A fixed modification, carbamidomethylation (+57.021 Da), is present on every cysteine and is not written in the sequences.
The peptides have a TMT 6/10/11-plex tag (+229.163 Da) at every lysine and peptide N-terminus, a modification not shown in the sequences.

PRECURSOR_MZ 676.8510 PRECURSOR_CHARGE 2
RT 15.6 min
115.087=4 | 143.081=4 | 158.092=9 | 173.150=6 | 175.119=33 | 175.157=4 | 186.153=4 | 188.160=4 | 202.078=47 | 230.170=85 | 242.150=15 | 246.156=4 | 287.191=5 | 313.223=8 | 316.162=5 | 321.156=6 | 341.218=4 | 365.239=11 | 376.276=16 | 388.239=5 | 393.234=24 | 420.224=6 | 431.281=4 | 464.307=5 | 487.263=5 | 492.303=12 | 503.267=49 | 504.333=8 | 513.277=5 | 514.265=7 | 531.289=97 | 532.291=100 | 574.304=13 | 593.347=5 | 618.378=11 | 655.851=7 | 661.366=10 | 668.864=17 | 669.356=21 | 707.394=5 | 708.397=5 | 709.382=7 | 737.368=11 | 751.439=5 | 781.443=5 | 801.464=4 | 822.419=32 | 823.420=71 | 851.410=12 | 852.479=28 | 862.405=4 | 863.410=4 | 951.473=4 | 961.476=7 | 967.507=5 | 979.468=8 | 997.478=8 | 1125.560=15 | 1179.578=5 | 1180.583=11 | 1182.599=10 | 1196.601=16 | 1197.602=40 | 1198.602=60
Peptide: YVTNDPTSAR (secure)
Modified residues: only the fixed ones; Formula: C55[13C]4H94N15[15N]O20; Calculated monoisotopic mass: 1351.6935 Da; Share of listed intensity explained: 32%; Observed mass: 1351.687 Da; Order not shown by the fragments: P6-S8
Fragment assignments: 531.289 is y5; 230.170 is whole tag; 175.119 is y1; 822.419 is b5; 393.234 is b1; 492.303 is b2; 365.239 is a1; 158.092 is y1-NH3; 514.265 is y5-NH3; 513.277 is y5-H2O; 707.394 is b4; 316.162 is y3-NH3; 464.307 is a2; 593.347 is b3; 246.156 is y2

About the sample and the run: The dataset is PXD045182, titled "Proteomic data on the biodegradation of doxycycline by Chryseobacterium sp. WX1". The sample derives from Chryseobacterium sp. P567. Recorded for this sample: strain: WX1; material: cells; time: 24 h; medium: doxycycline degradation medium. Proteolysis: trypsin. For these measurements the instrument was Orbitrap Exploris 480 and fragmentation was done by HCD.